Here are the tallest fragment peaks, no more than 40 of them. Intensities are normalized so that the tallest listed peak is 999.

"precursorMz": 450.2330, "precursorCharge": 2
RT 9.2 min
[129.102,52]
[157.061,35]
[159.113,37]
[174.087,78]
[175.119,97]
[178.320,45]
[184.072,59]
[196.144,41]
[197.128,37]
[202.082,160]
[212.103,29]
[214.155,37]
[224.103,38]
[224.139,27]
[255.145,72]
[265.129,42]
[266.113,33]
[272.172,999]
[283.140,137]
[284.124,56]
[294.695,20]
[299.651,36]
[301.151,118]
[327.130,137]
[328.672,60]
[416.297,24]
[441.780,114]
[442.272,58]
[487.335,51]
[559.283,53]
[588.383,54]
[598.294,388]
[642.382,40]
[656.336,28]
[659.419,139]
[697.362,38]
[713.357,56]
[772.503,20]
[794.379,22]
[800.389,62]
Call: VSGPGETPR - 99%
Modifications: none
Chemical formula: C37H62N12O14
Precursor error: +0.7 ppm
Backbone bonds with an ion: 6 of 8
Residues the ladder does not order: G5-T7
Interpreted peaks:
  159.113 a2
  175.119 y1
  212.103 int(GPG)
  255.145 y2-NH3
  266.113 int(PGE-H2O)
  272.172 y2
  284.124 int(PGE)
  328.672 y6++
  559.283 y5
  656.336 y6
  713.357 y7
  800.389 y8
Looks chimeric with: QLATAIKR, charge 2, m/z 450.79; its peaks: y3 416.297, y4 487.335, y5 588.383, y6 659.419, y7 772.503

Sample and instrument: The sample: organism: Homo sapiens; method: Orbitrap Fusion Lumos, trypsin digest, EThcD. Digest: trypsin. Fragmentation = HCD.